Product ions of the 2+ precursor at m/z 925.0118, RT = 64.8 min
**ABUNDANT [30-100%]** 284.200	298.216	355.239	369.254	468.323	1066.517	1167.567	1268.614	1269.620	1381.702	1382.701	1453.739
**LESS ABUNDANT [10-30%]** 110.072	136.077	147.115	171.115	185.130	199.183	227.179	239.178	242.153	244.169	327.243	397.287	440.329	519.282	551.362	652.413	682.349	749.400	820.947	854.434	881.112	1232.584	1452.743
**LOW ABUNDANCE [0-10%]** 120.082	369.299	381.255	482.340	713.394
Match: VAIIAITTPDTAYTSSPK (confident, 99%)
Calculated mass: 1847.9880 Da | Error: +11.4 ppm | Backbone bonds with an ion: 12 of 17 | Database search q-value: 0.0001 | Order not fixed by the main ion series: V1-A2, P9-D10, T11-A12, T14-S16
Labelled peaks: y1+ at 147.115, y2+ at 244.169, y5+ at 519.282, y6+ at 682.349, y8+ at 854.434, y10+ at 1066.517, y11+ at 1167.567, y12+ at 1268.614, y13+ at 1381.702, y14+ at 1452.743, b2+ at 171.115, b3+ at 284.200, b4+ at 397.287, b5+ at 468.323, a5+ at 440.329, internal AI at 185.130, internal II-CO at 199.183, internal II at 227.179, internal AII at 298.216, internal AIIA at 369.254, imm Y at 136.077, y12+ iso1 at 1269.620, y13+ iso1 at 1382.701

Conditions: The proteins had been digested by trypsin. Spectra were recorded on Orbitrap Fusion using HCD fragmentation.